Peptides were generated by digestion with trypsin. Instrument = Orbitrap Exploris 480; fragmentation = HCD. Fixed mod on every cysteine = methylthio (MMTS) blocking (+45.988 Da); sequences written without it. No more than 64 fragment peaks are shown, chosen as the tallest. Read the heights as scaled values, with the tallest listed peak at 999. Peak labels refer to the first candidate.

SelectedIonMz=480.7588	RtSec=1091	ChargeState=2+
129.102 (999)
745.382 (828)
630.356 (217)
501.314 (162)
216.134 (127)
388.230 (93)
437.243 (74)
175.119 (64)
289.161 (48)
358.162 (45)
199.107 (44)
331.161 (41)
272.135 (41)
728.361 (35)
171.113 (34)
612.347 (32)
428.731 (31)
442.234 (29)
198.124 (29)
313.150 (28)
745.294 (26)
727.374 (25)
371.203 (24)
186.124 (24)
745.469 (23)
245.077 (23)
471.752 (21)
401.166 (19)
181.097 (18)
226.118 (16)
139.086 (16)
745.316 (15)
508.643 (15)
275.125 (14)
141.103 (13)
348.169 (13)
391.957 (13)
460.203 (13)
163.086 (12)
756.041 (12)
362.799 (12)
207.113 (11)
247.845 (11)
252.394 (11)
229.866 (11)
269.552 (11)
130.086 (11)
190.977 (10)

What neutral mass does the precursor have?
Computed: 959.503 Da. Method: (m/z − 1.00728) × 2.

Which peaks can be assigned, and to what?
175.119 y1; 289.161 y2; 388.230 y3; 501.314 y4; 630.356 y5; 745.382 y6; 437.243 y7^2; 216.134 b2; 331.161 b3; 460.203 b4; 272.135 y2-NH3; 371.203 y3-NH3; 612.347 y5-H2O; 727.374 y6-H2O; 728.361 y6-NH3; 428.731 y7-NH3^2; 198.124 b2-H2O; 199.107 b2-NH3; 313.150 b3-H2O; 471.752 precursor-H2O^2; 245.077 int(DE); 358.162 int(DEL)

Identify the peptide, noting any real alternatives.
#1 SKDELVNR (confident, 99%)

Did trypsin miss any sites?
Missed cleavage count: 1; located after K2.

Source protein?
arginine--tRNA ligase (AXG93_3459s1170, A0A176W4C6), residues 504 to 511.